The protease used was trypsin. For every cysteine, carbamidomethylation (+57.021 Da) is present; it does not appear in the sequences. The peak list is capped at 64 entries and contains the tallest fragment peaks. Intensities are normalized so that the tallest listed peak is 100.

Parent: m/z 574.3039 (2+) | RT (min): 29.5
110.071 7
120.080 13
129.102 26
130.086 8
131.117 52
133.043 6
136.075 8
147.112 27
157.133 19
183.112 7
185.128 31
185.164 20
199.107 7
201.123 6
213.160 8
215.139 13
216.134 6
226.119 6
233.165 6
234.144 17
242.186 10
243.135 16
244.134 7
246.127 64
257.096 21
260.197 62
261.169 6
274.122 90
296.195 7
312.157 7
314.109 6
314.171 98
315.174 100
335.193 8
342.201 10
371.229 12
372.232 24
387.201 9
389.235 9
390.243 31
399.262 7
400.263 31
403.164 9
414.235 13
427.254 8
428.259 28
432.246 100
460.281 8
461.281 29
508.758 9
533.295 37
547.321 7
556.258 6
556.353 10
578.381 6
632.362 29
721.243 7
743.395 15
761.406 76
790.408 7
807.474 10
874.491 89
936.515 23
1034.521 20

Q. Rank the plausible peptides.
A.
* LCIEVTPTSK: 99%

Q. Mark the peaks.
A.
129.102: y1-H2O
130.086: y1-NH3
133.043: imm. C(cam)
147.112: y1
183.112: internal VT-H2O
199.107: internal TP
201.123: internal VT
215.139: internal IE-CO
216.134: y2-H2O
234.144: y2
243.135: internal IE
246.127: a2
274.122: b2
335.193: y3
342.201: internal IEV
387.201: b3
403.164: internal CIE
414.235: y4-H2O
432.246: y4
508.758: y9-H2O++
533.295: y5
632.362: y6
743.395: y7-H2O
761.406: y7
874.491: y8
1034.521: y9

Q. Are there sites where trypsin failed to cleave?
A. Missed cleavages: none.